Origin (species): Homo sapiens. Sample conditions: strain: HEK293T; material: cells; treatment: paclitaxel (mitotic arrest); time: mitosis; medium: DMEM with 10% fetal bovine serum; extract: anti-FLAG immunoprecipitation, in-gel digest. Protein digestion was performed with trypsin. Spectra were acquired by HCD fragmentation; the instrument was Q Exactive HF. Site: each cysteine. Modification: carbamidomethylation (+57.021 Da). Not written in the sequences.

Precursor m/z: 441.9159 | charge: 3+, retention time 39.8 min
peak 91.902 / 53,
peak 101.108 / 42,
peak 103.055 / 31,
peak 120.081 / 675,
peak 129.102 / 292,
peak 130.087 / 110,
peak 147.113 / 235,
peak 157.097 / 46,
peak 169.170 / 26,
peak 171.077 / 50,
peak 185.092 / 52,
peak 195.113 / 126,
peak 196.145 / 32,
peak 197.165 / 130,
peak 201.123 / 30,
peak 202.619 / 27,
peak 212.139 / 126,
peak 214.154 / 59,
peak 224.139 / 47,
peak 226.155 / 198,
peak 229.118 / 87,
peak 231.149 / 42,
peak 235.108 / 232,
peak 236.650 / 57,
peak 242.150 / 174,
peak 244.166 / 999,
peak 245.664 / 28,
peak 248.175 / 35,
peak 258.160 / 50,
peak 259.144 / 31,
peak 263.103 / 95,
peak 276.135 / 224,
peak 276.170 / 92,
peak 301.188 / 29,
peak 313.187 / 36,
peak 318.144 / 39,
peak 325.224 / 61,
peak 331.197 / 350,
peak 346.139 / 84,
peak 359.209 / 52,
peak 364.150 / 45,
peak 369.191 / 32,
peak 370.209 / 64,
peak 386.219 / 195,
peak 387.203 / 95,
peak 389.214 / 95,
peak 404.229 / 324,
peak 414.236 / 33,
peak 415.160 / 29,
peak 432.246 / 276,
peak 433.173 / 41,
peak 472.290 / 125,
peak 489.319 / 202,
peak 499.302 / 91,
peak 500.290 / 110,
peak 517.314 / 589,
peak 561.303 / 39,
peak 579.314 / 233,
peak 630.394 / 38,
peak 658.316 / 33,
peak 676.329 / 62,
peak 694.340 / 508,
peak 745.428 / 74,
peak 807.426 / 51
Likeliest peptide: KFQILDFTSPK (confident, 99%)
Modifications: none
Error: +1.8 ppm
Explained intensity: 84%
Protein's organism: Homo sapiens
Residues the ladder does not order: K1-F2
Annotated peaks:
peak 91.902 / 53 (?),
peak 101.108 / 42 (a1),
peak 103.055 / 31 (?),
peak 120.081 / 675 (F immonium),
peak 129.102 / 292 (y1-H2O),
peak 130.087 / 110 (y1-NH3),
peak 147.113 / 235 (y1),
peak 157.097 / 46 (y3-H2O(2+)),
peak 169.170 / 26 (?),
peak 171.077 / 50 (?),
peak 185.092 / 52 (SP internal),
peak 195.113 / 126 (?),
peak 196.145 / 32 (?),
peak 197.165 / 130 (?),
peak 201.123 / 30 (LD-CO internal),
peak 202.619 / 27 (b3(2+)),
peak 212.139 / 126 (?),
peak 214.154 / 59 (QI-CO internal),
peak 224.139 / 47 (?),
peak 226.155 / 198 (y2-H2O),
peak 229.118 / 87 (LD internal),
peak 231.149 / 42 (?),
peak 235.108 / 232 (DF-CO internal),
peak 236.650 / 57 (?),
peak 242.150 / 174 (QI internal),
peak 244.166 / 999 (y2),
peak 245.664 / 28 (?),
peak 248.175 / 35 (a2),
peak 258.160 / 50 (b2-H2O),
peak 259.144 / 31 (b2-NH3),
peak 263.103 / 95 (DF internal),
peak 276.135 / 224 (FQ internal),
peak 276.170 / 92 (b2),
peak 301.188 / 29 (?),
peak 313.187 / 36 (y3-H2O),
peak 318.144 / 39 (?),
peak 325.224 / 61 (?),
peak 331.197 / 350 (y3),
peak 346.139 / 84 (DFT-H2O internal),
peak 359.209 / 52 (?),
peak 364.150 / 45 (DFT internal),
peak 369.191 / 32 (?),
peak 370.209 / 64 (?),
peak 386.219 / 195 (b3-H2O),
peak 387.203 / 95 (b3-NH3),
peak 389.214 / 95 (?),
peak 404.229 / 324 (b3),
peak 414.236 / 33 (y4-H2O),
peak 415.160 / 29 (?),
peak 432.246 / 276 (y4),
peak 433.173 / 41 (?),
peak 472.290 / 125 (?),
peak 489.319 / 202 (a4),
peak 499.302 / 91 (b4-H2O),
peak 500.290 / 110 (b4-NH3),
peak 517.314 / 589 (b4),
peak 561.303 / 39 (y5-H2O),
peak 579.314 / 233 (y5),
peak 630.394 / 38 (b5),
peak 658.316 / 33 (?),
peak 676.329 / 62 (y6-H2O),
peak 694.340 / 508 (y6),
peak 745.428 / 74 (b6),
peak 807.426 / 51 (y7)